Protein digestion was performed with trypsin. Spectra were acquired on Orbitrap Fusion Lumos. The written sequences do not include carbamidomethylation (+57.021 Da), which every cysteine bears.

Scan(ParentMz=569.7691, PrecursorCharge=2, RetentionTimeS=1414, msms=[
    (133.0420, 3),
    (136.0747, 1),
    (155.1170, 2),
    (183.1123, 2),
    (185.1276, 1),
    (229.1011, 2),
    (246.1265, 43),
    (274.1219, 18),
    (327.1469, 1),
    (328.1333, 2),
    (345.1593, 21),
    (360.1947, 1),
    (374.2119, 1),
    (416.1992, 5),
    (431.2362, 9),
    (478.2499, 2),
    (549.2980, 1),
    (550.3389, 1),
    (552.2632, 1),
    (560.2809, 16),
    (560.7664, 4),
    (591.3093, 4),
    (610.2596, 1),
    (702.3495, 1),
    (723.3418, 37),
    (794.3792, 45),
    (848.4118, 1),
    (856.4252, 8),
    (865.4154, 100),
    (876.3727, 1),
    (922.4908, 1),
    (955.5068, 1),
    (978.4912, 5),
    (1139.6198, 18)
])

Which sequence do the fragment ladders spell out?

From precursor m/z 569.7691 and charge 2+, the neutral mass comes to 1137.524 Da.

Beginning at water plus a proton (19.018), read the y ions from the C-terminus:
y ion 360.1947: +341.1769 = an unread stretch
y ion 431.2362: +71.0415 = A
y ion 560.2809: +129.0447 = E
y ion 723.3418: +163.0609 = Y
y ion 794.3792: +71.0374 = A
y ion 865.4154: +71.0362 = A
y ion 978.4912: +113.0758 = L/I
Subtract the last y ion from the whole peptide (MH+): 160.04 = C(+57.02)

The b ions, taken from the N-terminus, build up from a proton (1.007):
b2 274.1219: +273.1146 = tentatively C(+57.02) + L/I, or S + W, order unknown
b3 345.1593: +71.0374 = A
b4 416.1992: +71.0399 = A

These steps get as far as CLAAYEA[341.1769], leaving the gaps open. I and L are not distinguished.

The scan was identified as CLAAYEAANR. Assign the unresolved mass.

ANR weighs 341.181, for the gap of 341.1769.
Its calculated mass is 1137.524 Da, and the precursor gives 1137.524.

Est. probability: 99%
Annotated peaks: a1 at 133.04; imm Y at 136.07; internal-LA at 185.13; a2 at 246.13; b2 at 274.12; b3-H2O at 327.15; b3 at 345.16; y3 at 360.19; b4 at 416.20; y4 at 431.24; y5 at 560.28; parent-H2O(2+) at 560.77; y6 at 723.34; y7 at 794.38; y8 at 865.42; y9 at 978.49